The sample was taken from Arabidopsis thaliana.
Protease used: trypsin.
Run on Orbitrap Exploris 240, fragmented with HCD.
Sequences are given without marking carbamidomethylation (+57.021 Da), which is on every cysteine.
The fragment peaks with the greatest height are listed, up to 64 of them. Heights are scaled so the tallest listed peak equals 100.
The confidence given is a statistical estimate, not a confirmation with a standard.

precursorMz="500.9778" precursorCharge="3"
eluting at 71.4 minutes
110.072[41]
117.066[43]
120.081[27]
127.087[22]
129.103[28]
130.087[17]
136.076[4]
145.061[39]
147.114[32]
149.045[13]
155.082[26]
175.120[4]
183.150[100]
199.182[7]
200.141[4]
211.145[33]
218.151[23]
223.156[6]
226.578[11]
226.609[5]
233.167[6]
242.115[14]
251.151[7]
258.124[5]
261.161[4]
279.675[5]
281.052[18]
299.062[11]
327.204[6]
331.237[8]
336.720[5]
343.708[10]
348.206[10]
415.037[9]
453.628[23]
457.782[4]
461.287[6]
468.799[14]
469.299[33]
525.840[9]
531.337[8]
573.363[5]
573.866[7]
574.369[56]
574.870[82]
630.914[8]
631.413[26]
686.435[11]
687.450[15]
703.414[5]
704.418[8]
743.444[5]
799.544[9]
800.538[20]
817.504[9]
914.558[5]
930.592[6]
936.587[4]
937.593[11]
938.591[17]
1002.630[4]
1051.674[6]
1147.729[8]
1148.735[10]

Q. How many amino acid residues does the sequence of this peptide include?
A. Length: 14 residues.

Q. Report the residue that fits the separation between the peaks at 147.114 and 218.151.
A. A gap of 71.037 fits alanine (A), residue mass 71.037.

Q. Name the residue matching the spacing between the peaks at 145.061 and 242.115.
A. Gap 97.054: proline (P), residue mass 97.053.

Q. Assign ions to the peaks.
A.
m/z 147.11: y1 +K
m/z 218.15: y2 +A
m/z 331.24: y3 +L
m/z 573.36: y5 +EI
m/z 936.59: y8 +HLL
m/z 468.80: y8^2
m/z 573.87: y10^2 +PL
m/z 145.06: b2 +SG
m/z 242.12: b3 +P
m/z 129.10: y1-H2O
m/z 130.09: y1-NH3
m/z 200.14: y2-H2O
m/z 117.07: a2
m/z 348.21: int(PLH)
m/z 461.29: int(LPLH)
m/z 574.37: int(PLHLL)
m/z 703.41: int(PLHLLE)
m/z 110.07: H immonium

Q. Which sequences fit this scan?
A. SGPLPLHLLEILAK
Certainty: 99%

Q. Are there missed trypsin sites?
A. Missed sites: 0.

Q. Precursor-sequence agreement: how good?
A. Using the theoretical m/z of 500.9765, one obtains an error of +2.7 ppm.